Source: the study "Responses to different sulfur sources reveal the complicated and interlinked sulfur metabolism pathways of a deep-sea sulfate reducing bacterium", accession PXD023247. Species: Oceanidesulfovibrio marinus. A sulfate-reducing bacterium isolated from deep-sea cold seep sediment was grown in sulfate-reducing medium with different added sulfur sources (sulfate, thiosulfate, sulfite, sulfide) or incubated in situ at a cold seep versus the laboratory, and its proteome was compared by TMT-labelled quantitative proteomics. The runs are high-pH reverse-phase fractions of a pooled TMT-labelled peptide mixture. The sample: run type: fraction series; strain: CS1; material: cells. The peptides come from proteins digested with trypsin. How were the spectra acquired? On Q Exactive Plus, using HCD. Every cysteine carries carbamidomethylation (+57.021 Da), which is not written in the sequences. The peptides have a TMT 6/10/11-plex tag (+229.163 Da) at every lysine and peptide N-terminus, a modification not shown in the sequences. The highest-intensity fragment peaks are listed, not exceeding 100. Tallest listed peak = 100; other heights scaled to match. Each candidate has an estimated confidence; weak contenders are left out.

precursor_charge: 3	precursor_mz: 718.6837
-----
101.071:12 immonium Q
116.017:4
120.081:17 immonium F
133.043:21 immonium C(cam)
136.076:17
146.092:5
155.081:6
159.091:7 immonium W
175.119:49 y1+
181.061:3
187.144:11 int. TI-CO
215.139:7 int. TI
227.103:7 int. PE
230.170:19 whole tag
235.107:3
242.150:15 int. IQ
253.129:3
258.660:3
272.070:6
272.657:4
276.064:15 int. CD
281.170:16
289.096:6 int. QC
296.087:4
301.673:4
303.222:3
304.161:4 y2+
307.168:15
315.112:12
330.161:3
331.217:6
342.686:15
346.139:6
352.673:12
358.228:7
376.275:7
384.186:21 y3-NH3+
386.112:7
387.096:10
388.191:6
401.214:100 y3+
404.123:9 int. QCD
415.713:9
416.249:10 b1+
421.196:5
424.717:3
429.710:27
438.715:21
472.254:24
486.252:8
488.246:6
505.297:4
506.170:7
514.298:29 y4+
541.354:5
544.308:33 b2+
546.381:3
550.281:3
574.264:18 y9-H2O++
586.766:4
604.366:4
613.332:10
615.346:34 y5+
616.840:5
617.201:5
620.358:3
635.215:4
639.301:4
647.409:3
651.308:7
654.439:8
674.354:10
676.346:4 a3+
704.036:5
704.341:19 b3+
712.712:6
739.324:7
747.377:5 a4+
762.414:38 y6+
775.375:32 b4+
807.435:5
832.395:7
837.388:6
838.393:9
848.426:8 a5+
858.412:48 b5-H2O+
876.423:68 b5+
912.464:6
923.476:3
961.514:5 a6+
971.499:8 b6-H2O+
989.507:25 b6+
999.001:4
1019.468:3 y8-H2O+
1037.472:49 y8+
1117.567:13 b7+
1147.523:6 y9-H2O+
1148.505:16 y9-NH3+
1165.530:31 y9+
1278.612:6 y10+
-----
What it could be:
* WQCATIQCDFTLPER: 0.99
Modified residues: only the fixed ones
Molecular formula: C91[13C]4H145N24[15N]O28S2
Theoretical neutral mass: 2153.0237 Da
Error: +2.6 ppm
Matched intensity: 65%
Backbone bonds with an ion: 13 of 14
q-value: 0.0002
Protein: Threonine--tRNA ligase (thrS, A0ABX6NJM7)
Taxon: Oceanidesulfovibrio marinus
Precursor neutral mass: 2153.029 Da
Probable co-eluting peptide: YADCVYNGFWYSPER/3 at m/z 719.33, with y4+ (488.246), y5+ (651.308), b4+ (739.324), y6+ (837.388), b5+ (838.393)